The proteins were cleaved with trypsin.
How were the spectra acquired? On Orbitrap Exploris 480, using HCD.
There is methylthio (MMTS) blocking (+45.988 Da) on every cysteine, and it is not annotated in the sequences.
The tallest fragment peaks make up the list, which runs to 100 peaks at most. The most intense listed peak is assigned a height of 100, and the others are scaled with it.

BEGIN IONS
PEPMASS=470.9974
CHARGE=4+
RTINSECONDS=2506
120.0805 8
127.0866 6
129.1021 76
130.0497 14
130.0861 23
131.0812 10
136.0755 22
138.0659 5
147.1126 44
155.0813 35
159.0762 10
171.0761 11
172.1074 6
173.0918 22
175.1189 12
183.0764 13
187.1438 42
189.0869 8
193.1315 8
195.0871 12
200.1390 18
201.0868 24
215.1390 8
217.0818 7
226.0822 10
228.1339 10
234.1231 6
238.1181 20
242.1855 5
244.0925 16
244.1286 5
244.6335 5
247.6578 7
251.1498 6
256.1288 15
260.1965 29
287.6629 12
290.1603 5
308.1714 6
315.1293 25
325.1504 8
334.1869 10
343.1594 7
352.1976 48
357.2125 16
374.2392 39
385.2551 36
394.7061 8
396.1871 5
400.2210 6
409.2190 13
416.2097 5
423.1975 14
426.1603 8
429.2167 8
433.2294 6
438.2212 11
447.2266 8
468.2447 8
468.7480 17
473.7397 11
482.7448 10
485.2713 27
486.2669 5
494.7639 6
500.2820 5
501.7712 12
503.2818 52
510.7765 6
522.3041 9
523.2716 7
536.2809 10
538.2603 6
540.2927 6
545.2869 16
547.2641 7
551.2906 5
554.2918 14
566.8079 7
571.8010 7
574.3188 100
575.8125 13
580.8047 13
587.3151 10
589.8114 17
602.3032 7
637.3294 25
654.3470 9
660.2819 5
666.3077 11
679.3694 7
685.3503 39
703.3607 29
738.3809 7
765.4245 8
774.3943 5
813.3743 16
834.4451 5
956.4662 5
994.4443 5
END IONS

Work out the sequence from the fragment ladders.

A precursor at m/z 470.9974 with charge 4+ means a neutral mass of 1879.960 Da.

The y-ion series, read from the C-terminus, with a start of 19.018 (water plus a proton):
y1 147.1126: +128.0948 = K
y2 260.1965: +113.0839 = L/I
y3 374.2392: +114.0427 = N
y4 503.2818: +129.0426 = E
y5 574.3188: +71.0370 = A
y6 703.3607: +129.0419 = E
y7 774.3943: +71.0336 = A
Final y -> MH+: 1106.57 = an unassigned stretch

From the N-terminus, the b series, with one proton (1.007) as its origin:
b2 215.1390: +214.1317 = a gap (could be L/I + T, in either order)
b3 352.1976: +137.0586 = H
b4 409.2190: +57.0214 = G
b5 522.3041: +113.0851 = L/I
b6 637.3294: +115.0253 = D
b7 765.4245: +128.0951 = K

From b 765.4245, y 774.3943 and the neutral mass: 342.16 = an unassigned stretch

So far the sequence reads [214.1317 Da]HGLDK[342.16 Da]AEAENLK, with masses in place of the unread parts. Any L could be I.

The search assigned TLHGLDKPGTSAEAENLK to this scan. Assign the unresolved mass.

214.1317 = TL (calculated 214.132)
342.16 = PGTS (calculated 342.154)
The whole peptide comes to 1879.964 Da, against 1879.960 measured.

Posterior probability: 99%
Fragment matches: y1 +K 147.11 | y2 +L 260.20 | y3 +N 374.24 | y4 +E 503.28 | y5 +A 574.32 | y5^2 287.66 | y6 +E 703.36 | y7 +A 774.39 | b2 +TL 215.14 | b3 +H 352.20 | b4 +G 409.22 | b5 +L 522.30 | b6 +D 637.33 | b7 +K 765.42 | b10^2 +PGT 510.78 | b11^2 +S 554.29 | b12^2 +A 589.81 | y1-18 129.10 | y1-17 130.09 | y2-18 242.19 | y3-17 357.21 | y4-18 485.27 | y6-18 685.35 | b3-18 334.19 | b10-18^2 501.77 | b11-18^2 545.29 | b12-18^2 580.80 | a2 187.14 | int(PG-28) 127.09 | int(GT-28) 131.08 | int(PG) 155.08 | int(GT) 159.08 | int(TS-18) 171.08 | int(AE-28) 173.09 | int(AE-18) 183.08 | int(TS) 189.09 | int(HG) 195.09 | int(NL-28) 200.14 | int(AE) 201.09 | int(EN-18) 226.08 | int(NL) 228.13 | int(PGT-18) 238.12 | int(EN) 244.09 | int(DK) 244.13 | int(LH) 251.15 | int(PGT) 256.13 | int(LHG) 308.17 | int(AEN) 315.13 | int(PGTS) 343.16 | int(HGLD) 423.20
Likely also present: TDAKDEYSDPIR, 3+, precursor 470.56. Ions: y1 175.12 | b2 217.08 | y3 385.26 | y4 500.28 | y5 587.32 | b6 660.28 | y8 994.44